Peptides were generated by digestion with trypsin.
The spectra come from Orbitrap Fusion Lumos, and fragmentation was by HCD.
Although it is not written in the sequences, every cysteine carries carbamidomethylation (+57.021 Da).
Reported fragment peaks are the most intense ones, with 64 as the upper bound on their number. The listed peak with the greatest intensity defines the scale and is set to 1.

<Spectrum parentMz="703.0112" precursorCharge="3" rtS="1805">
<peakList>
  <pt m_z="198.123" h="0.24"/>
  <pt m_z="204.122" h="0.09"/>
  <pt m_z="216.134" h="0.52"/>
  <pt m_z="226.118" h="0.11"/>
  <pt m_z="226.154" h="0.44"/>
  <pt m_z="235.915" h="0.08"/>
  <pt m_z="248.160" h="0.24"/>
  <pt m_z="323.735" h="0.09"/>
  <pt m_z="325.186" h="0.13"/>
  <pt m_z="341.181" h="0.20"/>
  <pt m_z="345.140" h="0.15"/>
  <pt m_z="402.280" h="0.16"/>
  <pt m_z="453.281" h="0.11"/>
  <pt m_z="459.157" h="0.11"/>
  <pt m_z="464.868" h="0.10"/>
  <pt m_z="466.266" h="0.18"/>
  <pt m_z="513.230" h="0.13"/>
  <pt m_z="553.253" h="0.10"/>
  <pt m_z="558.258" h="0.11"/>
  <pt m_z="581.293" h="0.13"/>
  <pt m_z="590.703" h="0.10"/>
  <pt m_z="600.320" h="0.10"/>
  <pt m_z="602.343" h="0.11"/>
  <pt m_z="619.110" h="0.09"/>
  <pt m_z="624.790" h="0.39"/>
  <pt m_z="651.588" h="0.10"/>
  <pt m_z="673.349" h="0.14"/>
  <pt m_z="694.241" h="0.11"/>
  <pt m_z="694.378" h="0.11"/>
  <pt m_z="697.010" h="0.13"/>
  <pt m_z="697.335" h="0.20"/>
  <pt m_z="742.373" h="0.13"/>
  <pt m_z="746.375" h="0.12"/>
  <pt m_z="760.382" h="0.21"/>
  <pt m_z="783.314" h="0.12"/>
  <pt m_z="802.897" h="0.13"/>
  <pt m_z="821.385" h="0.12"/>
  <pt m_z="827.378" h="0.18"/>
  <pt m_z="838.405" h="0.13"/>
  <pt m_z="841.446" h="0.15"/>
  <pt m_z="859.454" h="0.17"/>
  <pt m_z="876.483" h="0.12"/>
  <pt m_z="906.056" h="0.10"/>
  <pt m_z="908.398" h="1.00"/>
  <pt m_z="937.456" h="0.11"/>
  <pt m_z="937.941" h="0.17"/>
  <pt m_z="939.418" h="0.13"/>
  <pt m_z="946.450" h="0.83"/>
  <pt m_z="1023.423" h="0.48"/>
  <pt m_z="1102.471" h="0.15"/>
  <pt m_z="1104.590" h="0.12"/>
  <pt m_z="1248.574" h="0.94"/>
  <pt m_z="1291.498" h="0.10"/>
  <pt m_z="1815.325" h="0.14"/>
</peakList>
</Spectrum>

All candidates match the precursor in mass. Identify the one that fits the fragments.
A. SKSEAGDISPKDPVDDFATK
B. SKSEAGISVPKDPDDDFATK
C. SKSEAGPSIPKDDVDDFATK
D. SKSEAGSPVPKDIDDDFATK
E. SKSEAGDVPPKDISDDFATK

B (SKSEAGISVPKDPDDDFATK).

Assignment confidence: 99%
Fragment annotation:
y2 248.160
y4 466.266
y5 581.293
y8 908.398
y9 1023.423
y11 1248.574
y11²⁺ 624.790
y15²⁺ 802.897
y16²⁺ 838.405
y18²⁺ 946.450
b2 216.134
b7 673.349
b8 760.382
b9 859.454
b12²⁺ 600.320
b16²⁺ 821.385
y18-H2O²⁺ 937.456
y18-NH3²⁺ 937.941
b2-H2O 198.123
b8-H2O 742.373
b9-H2O 841.446
parent-H2O³⁺ 697.010
parent-NH3³⁺ 697.335
int(PK) 226.154
int(PKD) 341.181
int(SEAG) 345.140